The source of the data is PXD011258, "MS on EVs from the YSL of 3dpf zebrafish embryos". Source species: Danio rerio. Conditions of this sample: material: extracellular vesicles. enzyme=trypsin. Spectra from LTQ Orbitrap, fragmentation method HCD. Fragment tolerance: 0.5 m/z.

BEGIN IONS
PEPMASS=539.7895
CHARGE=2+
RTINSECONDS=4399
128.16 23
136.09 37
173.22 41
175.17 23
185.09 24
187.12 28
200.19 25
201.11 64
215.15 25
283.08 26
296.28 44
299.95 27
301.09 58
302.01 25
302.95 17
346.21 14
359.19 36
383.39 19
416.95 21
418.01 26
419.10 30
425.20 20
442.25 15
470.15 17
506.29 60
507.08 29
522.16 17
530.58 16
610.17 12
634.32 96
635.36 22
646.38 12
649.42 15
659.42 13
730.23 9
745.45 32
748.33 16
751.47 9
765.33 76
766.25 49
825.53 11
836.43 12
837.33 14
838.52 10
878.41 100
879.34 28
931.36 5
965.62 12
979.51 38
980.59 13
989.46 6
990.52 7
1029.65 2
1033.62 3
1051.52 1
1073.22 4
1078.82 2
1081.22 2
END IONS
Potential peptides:
- VTLMQFPSR | 99%
Error: +0.3 ppm; Share of listed intensity explained: 52%; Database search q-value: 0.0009; Protein: Eukaryotic translation initiation factor 3 subunit B (eif3ba, X1WET9); Species: Danio rerio
Interpreted peaks: a2+ at 173.22, y1+ at 175.17, b2+ at 201.11, b3-H2O+ at 296.28, y3+ at 359.19, y6++ at 383.39, y4+ at 506.29, p-H2O++ at 530.58, y5+ at 634.32, y5+ isotope at 635.36, y6-NH3+ at 748.33, y6+ at 765.33, y6+ isotope at 766.25, y7+ at 878.41, y7+ isotope at 879.34, y8+ at 979.51, y8+ isotope at 980.59